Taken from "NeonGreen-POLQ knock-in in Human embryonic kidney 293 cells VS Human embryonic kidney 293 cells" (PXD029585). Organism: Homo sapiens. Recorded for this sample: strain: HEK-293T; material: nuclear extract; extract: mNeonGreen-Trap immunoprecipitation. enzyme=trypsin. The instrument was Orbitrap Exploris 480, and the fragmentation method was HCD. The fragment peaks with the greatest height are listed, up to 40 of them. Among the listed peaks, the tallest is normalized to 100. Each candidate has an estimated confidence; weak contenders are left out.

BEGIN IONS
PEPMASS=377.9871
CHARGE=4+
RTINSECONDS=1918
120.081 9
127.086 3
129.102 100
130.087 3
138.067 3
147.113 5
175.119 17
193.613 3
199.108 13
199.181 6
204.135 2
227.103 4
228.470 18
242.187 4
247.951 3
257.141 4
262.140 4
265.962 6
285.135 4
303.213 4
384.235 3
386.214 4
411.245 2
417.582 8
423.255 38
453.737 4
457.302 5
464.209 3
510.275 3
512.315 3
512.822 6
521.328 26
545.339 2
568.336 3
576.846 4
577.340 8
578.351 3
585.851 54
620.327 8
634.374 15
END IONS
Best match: LKPEQIRVEIKR
Conf.: 0.99
Modified residues: none
Calculated monoisotopic mass: 1507.9198 Da
Precursor error: -0.4 ppm
Matched intensity: 49%
Bond coverage: 7 of 11
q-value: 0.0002
Species: Homo sapiens
Observed mass: 1507.919 Da
Stretches of unproven order: L1-K2, I6-V8, E9-I10
Annotation: 175.12: y1+; 303.21: y2+; 545.34: y4+; 457.30: y7++; 521.33: y8++; 585.85: y9++; 634.37: y10++; 423.26: y10+++; 242.19: b2+; 512.32: y8-H2O++; 512.82: y8-NH3++; 576.85: y9-H2O++; 577.34: y9-NH3++; 199.11: PE-CO internal; 227.10: PE internal